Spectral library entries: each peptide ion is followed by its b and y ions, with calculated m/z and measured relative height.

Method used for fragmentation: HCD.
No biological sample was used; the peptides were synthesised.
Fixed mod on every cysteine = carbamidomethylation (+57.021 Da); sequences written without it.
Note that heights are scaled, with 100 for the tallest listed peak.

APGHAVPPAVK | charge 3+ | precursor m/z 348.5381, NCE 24
147.11 11 y1
169.10 5 b2
182.09 2 b4 2+
207.64 1 y4 2+
217.61 2 b5 2+
246.18 6 y2
256.17 58 y5 2+
267.15 9 b6 2+
305.70 1 y6 2+
315.67 5 b7 2+
317.22 3 y3
363.18 26 b4
399.72 1 b9 2+
409.75 22 y8 2+
414.27 34 y4
434.21 12 b5
438.26 19 y9 2+
486.78 92 y10 2+
511.32 100 y5
533.28 19 b6
610.39 9 y6
630.34 2 b7
681.43 12 y7
727.39 7 b8
798.43 2 b9
818.49 1 y8
875.51 1 y9

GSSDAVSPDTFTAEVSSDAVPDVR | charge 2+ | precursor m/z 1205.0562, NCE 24
145.06 1 b2
175.12 6 y1
274.19 25 y2
347.12 4 b4
389.21 1 y3
418.16 9 b5
486.27 100 y4
517.23 24 b6
585.34 9 y5
604.26 25 b7
656.37 8 y6
701.31 1 b8
771.40 5 y7
816.34 2 b9
858.43 7 y8
903.43 8 y17 2+
917.38 3 b10
945.46 25 y9
946.95 15 y18 2+
996.48 2 y19 2+
1032.00 1 y20 2+
1044.53 11 y10
1064.45 5 b11
1089.51 1 y21 2+
1133.03 1 y22 2+
1165.50 3 b12
1173.57 11 y11
1236.54 3 b13
1244.61 8 y12
1345.66 14 y13
1365.58 3 b14
1464.65 6 b15
1492.73 5 y14
1551.68 2 b16
1593.78 3 y15
1638.71 1 b17
1708.80 1 y16
1753.74 1 b18
1805.86 31 y17
1824.78 2 b19
1892.89 24 y18
1923.85 13 b20
1991.96 1 y19

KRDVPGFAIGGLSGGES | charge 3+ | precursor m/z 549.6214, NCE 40
106.05 100 y1
235.09 4 y2
285.20 2 b2
292.11 2 y3
298.68 1 b5 2+
349.14 2 y4
400.23 16 b3
400.72 19 b7 2+
436.17 3 y5
436.24 49 b8 2+
492.78 14 b9 2+
499.30 22 b4
521.30 15 b10 2+
549.81 58 b11 2+
596.35 3 b5
606.35 10 b12 2+
649.86 3 b13 2+
653.37 12 b6
678.38 2 b14 2+
706.89 3 b15 2+
771.41 2 b16 2+
800.44 19 b7
871.48 44 b8
984.56 11 b9
1041.58 8 b10
1098.61 29 b11
1211.69 3 b12

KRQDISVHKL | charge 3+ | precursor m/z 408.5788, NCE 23
132.10 22 y1
199.13 3 y3 2+
248.67 5 y4 2+
260.20 37 y2
264.65 100 b4 2+
292.18 26 y5 2+
321.19 39 b5 2+
348.72 39 y6 2+
364.71 13 b6 2+
397.26 38 y3
413.26 3 b3
414.24 10 b7 2+
482.77 66 b8 2+
496.32 21 y4
528.29 60 b4
546.82 71 b9 2+
548.32 18 y9 2+
583.36 90 y5
641.37 10 b5
696.44 26 y6
728.40 4 b6
811.47 5 y7
827.47 13 b7

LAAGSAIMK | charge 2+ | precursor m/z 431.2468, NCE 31
147.11 11 y1
185.13 55 b2
256.17 3 b3
278.15 35 y2
391.24 13 y3
400.22 19 b5
462.27 5 y4
471.26 7 b6
549.31 7 y5
606.33 36 y6
677.37 100 y7
748.40 57 y8

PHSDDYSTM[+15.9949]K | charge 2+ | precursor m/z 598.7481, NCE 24
147.11 10 y1
235.12 98 b2
294.15 5 y2
550.22 90 y9 2+
552.20 9 b5
645.29 9 y5
715.27 6 b6
875.35 10 y7
962.38 100 y8

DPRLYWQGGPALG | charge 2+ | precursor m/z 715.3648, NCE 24
189.12 19 y2
357.21 22 y4
369.19 5 b3
414.23 8 y5
471.26 10 y6
482.27 5 b4
537.26 21 b9 2+
585.79 27 b10 2+
599.31 10 y7
621.31 100 b11 2+
645.34 15 b5
657.85 7 y12 2+
677.85 61 b12 2+
785.39 11 y8
831.41 12 b6
959.47 27 b7
1016.49 10 b8
1073.52 31 b9
1241.61 33 b11

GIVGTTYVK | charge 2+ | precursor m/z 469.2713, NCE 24
147.11 9 y1
171.11 60 b2
246.18 2 y2
270.18 18 b3
327.20 3 b4
384.22 45 y7 2+
409.24 2 y3
510.29 5 y4
611.34 12 y5
668.36 85 y6
767.43 100 y7

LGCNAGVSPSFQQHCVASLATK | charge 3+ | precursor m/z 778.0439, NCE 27
147.11 3 y1
171.11 3 b2
248.16 8 y2
319.20 6 y3
331.14 16 b3
432.28 3 y4
445.19 6 b4
493.76 2 y9 2+
516.22 14 b5
519.31 4 y5
557.79 1 y10 2+
573.24 2 b6
590.35 4 y6
621.82 2 y11 2+
672.31 7 b7
689.42 3 y7
695.35 4 y12 2+
738.87 5 y13 2+
742.34 4 b14 2+
759.35 2 b8
787.39 56 y14 2+
830.91 100 y15 2+
849.45 5 y8
880.44 18 y16 2+
908.95 96 y17 2+
943.43 1 b10
944.47 30 y18 2+
986.51 5 y9
1001.49 21 y19 2+
1007.47 1 b19 2+
1042.99 1 b20 2+
1081.51 2 y20 2+
1110.02 3 y21 2+
1114.57 3 y10
1242.63 2 y11
1346.62 1 b13
1389.69 1 y12
1476.73 1 y13
1573.78 2 y14
1660.81 1 y15

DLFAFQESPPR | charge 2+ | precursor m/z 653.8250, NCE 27
175.12 8 y1
229.12 83 b2
272.17 9 y2
357.18 5 y6 2+
369.22 100 y3
376.19 85 b3
430.72 21 y7 2+
447.22 52 b4
456.26 63 y4
466.24 4 y8 2+
539.77 27 y9 2+
585.30 59 y5
594.29 12 b5
596.31 1 y10 2+
713.36 79 y6
722.35 4 b6
851.39 6 b7
860.43 99 y7
931.46 87 y8
938.43 5 b8
1078.53 31 y9
1132.53 1 b10

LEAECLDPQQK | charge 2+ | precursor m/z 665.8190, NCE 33
147.11 13 y1
243.13 57 b2
275.17 13 y2
314.17 15 b3
403.23 4 y3
443.21 6 b4
444.72 7 y7 2+
500.28 100 y4
603.24 3 b5
609.28 3 y10 2+
615.31 21 y5
716.33 2 b6
728.39 14 y6
831.36 3 b7
888.42 25 y7
1017.47 12 y8
1088.50 27 y9
1217.55 4 y10

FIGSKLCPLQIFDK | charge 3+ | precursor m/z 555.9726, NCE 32
147.11 15 y1
261.16 24 b2
262.14 23 y2
318.18 1 b3
405.21 1 b4
409.21 30 y3
430.75 5 y7 2+
510.76 2 y8 2+
522.29 23 y4
533.31 1 b5
567.30 1 y9 2+
631.35 22 y10 2+
646.39 1 b6
650.35 19 y5
674.87 8 y11 2+
703.38 100 y12 2+
759.92 24 y13 2+
763.43 6 y6
806.42 5 b7
860.49 70 y7
1016.56 1 b9
1020.52 51 y8
1133.60 28 y9
1144.62 4 b10
1257.70 1 b11
1261.70 1 y10

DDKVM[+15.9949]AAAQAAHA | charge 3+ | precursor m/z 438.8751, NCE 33
185.10 2 y4 2+
227.11 100 y2
231.06 9 b2
249.13 3 y5 2+
284.65 4 y6 2+
298.15 32 y3
303.13 39 b5 2+
320.16 1 y7 2+
338.65 22 b6 2+
359.16 8 b3
369.19 41 y4
374.17 4 b7 2+
409.69 1 b8 2+
429.20 1 y9 2+
458.22 23 b4
497.25 18 y5
542.78 3 y11 2+
568.28 42 y6
600.30 2 y12 2+
605.26 19 b5
639.32 6 y7
676.30 34 b6
710.36 4 y8
747.33 6 b7
818.37 1 b8
857.39 1 y9